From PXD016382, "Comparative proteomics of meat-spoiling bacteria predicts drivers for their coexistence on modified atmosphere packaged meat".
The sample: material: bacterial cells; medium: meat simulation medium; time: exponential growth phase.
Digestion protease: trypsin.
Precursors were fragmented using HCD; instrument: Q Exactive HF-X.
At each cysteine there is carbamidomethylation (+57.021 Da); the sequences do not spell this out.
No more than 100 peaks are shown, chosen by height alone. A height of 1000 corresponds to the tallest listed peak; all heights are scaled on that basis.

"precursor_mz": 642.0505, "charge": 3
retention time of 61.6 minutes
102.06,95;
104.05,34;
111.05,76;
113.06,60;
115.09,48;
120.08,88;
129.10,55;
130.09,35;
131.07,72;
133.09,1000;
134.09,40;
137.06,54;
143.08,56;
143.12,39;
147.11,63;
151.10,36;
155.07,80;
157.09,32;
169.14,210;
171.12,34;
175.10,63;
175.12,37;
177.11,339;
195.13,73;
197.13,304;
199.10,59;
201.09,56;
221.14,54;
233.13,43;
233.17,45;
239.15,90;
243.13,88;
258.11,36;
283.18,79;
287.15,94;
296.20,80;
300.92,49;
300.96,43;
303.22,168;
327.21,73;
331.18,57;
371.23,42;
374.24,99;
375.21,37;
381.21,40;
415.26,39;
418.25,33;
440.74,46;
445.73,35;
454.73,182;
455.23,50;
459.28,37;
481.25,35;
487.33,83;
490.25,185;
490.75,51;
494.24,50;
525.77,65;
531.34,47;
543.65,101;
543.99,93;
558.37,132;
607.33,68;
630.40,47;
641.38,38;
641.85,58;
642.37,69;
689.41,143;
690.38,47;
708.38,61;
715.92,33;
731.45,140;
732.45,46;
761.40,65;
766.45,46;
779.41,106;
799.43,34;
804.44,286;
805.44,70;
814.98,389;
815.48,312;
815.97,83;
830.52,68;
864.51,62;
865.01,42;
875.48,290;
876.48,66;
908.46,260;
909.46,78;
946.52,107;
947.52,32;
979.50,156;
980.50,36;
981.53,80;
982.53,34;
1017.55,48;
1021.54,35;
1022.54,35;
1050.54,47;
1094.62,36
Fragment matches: y1 at 147.11, y13++ at 715.92, y14++ at 766.45, y15++ at 814.98, y16++ at 864.51, b2 at 197.13, b3 at 296.20, b10 at 981.53, b11 at 1094.62, y1-H2O at 129.10, y1-NH3 at 130.09, a2 at 169.14, Imm-E at 102.06, y15++ isotope at 815.48, y15++ 2nd isotope at 815.97, y16++ isotope at 865.01, b10 isotope at 982.53
Putative peptide: VPVPTGSLTELVT(+27.99)VLDKK (prob. 0.35)
Measured neutral mass: 1923.130 Da